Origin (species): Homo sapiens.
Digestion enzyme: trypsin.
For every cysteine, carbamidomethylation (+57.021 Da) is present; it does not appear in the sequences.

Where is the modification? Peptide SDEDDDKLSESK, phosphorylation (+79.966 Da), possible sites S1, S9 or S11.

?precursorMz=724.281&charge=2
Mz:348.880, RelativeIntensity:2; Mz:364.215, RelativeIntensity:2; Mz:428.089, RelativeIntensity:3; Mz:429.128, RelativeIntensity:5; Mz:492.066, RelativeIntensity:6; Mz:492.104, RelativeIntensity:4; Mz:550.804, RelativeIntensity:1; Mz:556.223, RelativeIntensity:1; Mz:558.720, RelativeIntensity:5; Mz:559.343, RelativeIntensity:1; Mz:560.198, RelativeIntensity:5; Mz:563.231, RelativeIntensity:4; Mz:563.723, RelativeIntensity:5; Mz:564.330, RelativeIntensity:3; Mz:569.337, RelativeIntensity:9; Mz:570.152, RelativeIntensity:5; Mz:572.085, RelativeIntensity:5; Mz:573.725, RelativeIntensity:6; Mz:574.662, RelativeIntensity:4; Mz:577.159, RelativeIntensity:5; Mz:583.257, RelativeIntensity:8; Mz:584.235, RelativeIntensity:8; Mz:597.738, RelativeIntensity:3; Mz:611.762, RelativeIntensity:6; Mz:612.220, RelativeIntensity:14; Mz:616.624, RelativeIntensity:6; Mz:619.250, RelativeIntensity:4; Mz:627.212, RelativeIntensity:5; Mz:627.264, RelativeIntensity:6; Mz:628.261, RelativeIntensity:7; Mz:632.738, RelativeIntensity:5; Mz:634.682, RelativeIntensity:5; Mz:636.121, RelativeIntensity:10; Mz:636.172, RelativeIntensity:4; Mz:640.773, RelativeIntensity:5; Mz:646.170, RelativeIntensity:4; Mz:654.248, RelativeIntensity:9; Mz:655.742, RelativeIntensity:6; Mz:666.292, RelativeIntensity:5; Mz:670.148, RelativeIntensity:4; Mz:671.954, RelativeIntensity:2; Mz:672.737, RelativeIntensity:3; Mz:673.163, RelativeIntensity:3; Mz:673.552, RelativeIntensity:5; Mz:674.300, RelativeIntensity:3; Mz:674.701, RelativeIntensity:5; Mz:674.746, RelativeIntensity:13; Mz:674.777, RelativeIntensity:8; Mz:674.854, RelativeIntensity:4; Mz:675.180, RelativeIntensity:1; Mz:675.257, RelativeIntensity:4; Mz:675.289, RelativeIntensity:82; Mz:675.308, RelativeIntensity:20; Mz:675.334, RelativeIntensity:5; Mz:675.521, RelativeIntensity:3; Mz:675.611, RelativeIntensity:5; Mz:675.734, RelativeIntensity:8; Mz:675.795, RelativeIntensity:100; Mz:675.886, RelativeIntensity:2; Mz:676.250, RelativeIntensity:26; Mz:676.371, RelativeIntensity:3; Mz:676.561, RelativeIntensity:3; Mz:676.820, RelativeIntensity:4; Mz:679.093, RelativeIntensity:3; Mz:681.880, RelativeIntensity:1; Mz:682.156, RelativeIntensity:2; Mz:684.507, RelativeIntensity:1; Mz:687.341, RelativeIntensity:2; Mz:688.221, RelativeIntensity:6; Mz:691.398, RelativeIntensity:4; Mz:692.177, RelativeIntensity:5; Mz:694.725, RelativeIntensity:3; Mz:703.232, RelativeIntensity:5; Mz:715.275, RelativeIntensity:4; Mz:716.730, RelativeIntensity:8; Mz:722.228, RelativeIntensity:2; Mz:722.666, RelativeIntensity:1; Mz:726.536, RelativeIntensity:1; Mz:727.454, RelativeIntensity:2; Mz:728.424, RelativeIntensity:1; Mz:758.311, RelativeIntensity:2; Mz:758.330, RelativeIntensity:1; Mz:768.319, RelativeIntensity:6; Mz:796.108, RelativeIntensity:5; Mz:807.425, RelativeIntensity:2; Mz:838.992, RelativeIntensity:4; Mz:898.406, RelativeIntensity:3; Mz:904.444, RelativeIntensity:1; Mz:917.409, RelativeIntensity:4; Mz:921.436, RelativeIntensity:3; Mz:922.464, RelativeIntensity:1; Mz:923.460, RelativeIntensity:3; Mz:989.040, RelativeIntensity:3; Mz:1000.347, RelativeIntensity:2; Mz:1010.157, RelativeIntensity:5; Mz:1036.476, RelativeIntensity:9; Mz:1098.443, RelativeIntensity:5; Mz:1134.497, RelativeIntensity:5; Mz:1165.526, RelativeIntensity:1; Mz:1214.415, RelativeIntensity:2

Take y(10)++ at 583.257, y(11)++ at 640.773 and y(9)+ at 1036.476: this evidence fits S1 and not S9. Take y(10)++ at 583.257, y(11)++ at 640.773 and y(9)+ at 1036.476: this evidence fits S1 and not S11. The site is S1, that is, S(+79.97)DEDDDKLSESK.

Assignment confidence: confident, 99%
Annotated peaks:
691.398: y(6)+
921.436: y(8)+
1036.476: y(9)+
1165.526: y(10)+
583.257: y(10)++
640.773: y(11)++
1214.415: b(10)+
904.444: y(8)-NH3+
429.128: b(4)-H3PO4+
558.720: b(10)-H3PO4++
675.289: p-H3PO4++
715.275: p-H2O++